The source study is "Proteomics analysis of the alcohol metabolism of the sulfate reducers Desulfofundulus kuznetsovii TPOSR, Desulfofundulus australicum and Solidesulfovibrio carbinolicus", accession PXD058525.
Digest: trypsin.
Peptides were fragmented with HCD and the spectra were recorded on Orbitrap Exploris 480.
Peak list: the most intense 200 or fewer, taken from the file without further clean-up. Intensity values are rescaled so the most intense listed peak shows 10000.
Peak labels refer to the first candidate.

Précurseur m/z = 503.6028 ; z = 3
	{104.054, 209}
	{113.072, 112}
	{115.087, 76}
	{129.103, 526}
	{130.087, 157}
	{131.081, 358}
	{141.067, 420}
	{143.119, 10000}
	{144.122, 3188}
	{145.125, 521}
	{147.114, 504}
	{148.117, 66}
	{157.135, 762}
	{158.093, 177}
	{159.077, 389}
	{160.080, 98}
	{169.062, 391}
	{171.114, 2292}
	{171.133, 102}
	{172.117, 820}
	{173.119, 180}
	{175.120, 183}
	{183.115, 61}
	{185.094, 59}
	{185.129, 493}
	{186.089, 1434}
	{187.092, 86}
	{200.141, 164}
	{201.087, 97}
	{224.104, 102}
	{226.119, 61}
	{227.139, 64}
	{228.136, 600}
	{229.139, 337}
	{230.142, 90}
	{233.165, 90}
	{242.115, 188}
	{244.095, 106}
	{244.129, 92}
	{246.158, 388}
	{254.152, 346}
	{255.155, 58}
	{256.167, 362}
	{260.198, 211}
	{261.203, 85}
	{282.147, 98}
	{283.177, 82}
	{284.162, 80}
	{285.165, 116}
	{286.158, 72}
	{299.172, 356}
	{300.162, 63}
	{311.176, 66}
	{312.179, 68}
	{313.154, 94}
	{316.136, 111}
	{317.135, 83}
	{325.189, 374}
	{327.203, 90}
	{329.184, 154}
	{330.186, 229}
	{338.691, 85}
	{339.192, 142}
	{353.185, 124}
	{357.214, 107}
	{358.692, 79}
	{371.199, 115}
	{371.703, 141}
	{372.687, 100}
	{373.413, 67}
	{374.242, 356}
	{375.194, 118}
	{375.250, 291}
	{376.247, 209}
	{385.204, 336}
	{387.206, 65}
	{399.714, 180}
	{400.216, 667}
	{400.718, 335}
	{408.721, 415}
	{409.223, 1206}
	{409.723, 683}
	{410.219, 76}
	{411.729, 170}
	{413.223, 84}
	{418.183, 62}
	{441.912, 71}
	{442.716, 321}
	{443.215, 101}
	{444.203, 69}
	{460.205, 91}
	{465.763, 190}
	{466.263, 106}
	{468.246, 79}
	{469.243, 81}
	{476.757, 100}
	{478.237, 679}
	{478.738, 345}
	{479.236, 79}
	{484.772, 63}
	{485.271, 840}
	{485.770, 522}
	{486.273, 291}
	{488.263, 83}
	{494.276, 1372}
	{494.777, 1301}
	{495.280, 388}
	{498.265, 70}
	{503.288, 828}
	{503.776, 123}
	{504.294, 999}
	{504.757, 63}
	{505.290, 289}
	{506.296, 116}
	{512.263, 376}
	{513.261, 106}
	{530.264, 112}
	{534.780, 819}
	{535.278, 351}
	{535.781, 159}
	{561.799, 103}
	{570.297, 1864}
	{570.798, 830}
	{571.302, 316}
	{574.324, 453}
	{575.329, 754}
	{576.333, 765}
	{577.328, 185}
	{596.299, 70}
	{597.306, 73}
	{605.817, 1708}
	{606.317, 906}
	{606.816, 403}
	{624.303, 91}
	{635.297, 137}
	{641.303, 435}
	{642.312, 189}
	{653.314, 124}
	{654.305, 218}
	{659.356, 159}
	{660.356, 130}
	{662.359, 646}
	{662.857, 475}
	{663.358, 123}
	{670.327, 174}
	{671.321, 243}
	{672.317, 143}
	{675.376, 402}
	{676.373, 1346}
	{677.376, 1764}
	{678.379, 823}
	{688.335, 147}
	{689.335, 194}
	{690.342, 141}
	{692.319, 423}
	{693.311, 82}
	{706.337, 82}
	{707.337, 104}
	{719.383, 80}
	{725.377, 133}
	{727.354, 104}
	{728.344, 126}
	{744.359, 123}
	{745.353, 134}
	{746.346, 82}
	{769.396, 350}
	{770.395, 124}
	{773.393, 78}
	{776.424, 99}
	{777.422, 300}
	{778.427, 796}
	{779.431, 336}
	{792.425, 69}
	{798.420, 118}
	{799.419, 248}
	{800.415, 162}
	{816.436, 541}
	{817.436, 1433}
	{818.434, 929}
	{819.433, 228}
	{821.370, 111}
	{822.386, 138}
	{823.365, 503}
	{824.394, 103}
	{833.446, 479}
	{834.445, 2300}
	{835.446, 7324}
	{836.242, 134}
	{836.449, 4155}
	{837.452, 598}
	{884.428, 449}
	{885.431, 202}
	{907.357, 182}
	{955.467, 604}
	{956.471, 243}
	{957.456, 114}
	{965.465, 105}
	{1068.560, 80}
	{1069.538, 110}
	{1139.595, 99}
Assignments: y1 175.120, y2 246.158, y4 512.263, y5 641.303, y6 769.396, y6^2+ 385.204, y7 884.428, y7^2+ 442.716, y8 955.467, y8^2+ 478.237, y9 1068.560, y9^2+ 534.780, y10 1139.595, y10^2+ 570.297, y11^2+ 605.817, y12^2+ 662.359, y12^3+ 441.912, y13^2+ 719.383, b2 186.089, b3 299.172, y11-NH3^2+ 597.306, b2-NH3 169.062, b3-NH3 282.147, b4-NH3 353.185, a2 158.093, b2 13C 187.092, y7^2+ 13C 443.215, y8^2+ 13C 478.738, y8^2+ 13C2 479.236, y4 13C 513.261, y9^2+ 13C 535.278, y9^2+ 13C2 535.781, y10^2+ 13C 570.798, y10^2+ 13C2 571.302, y11^2+ 13C 606.317, y11^2+ 13C2 606.816, y5 13C 642.312, y12^2+ 13C 662.857, y12^2+ 13C2 663.358, y6 13C 770.395, y7 13C 885.431, y8 13C 956.471
Peptide matches:
#1 ANLAALADKEHEAR: secure, 99%
Chemical formula: C63H105N21O22; Monoisotopic mass: 1507.7743 Da; Mass error: +8.1 ppm; Backbone bonds with an ion: 12 of 13; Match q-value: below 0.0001; Protein: Chemotaxis protein (C3Y92_14070, A0A4P6HNE6); Order not shown by the fragments: H11-E12
Likely interfering peptide: GIGTTAENLK (2+), giving y1 147.114, b2 171.114, b3 228.136, y2 260.198, b4 329.184, y3 374.242, y4 503.288, y5 574.324, y6 675.376, b8 744.359, y7 776.424, y8 833.446